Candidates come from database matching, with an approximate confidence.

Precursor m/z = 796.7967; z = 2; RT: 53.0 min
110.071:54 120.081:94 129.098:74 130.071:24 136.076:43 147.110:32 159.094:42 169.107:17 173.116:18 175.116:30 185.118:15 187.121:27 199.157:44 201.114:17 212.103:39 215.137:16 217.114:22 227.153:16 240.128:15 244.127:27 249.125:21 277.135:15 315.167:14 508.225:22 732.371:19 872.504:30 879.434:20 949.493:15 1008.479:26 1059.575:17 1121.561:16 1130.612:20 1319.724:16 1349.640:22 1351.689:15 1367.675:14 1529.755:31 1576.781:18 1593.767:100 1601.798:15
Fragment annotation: y4 (508.23) | immonium F (120.08)
Candidate: M(+15.99)TQTDQTNC(+45.99)PNFM - 0.60
Neutral mass: 1591.579 Da

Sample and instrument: The sample originates from Acipenser baerii. Proteomic characterisation of seminal plasma from mature male Siberian sturgeon after hormone-induced spermiation, combining gel-free LC-MS/MS with 2DE and blue native/SDS-PAGE. There are no experimental groups; six males were sampled and each sample was acquired over several MS1 scan ranges. Conditions of this sample: material: seminal plasma; treatment: LH-RH injection. The proteins were cleaved with trypsin. Spectra were acquired on Orbitrap Exploris 480.